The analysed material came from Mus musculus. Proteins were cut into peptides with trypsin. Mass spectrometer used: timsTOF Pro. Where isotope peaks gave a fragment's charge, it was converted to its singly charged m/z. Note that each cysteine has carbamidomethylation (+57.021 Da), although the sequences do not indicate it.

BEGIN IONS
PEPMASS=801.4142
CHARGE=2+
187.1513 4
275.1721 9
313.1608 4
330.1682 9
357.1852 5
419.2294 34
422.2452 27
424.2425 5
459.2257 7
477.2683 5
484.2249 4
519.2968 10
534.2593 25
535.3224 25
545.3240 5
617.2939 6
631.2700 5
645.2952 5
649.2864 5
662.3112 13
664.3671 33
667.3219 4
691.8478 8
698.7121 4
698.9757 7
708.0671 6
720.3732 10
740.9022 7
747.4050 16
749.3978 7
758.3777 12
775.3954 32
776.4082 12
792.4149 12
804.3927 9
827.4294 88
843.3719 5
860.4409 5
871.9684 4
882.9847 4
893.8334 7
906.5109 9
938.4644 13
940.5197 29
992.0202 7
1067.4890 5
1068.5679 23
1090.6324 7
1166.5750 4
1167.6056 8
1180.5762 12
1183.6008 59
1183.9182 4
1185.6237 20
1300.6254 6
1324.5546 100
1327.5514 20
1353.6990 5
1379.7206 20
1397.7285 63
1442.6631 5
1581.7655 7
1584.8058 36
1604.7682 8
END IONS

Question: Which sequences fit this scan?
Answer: GFK(hib)DQIYEIFQK
Estimated probability: 90%

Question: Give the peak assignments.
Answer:
y2	275.1721
internal-K(hib)D	330.1682
b3	419.2294
y3	422.2452
b4	534.2593
y4	535.3224
b5-NH3	645.2952
b5	662.3112
y5	664.3671
a6	747.4050
b6-NH3	758.3777
b6	775.3954
precursor-H2O++	792.4149
y6	827.4294
b7	938.4644
y7	940.5197
b8	1067.4890
y8	1068.5679
y9-NH3	1166.5750
b9	1180.5762
y9	1183.6008
y10-H2O	1379.7206
y10	1397.7285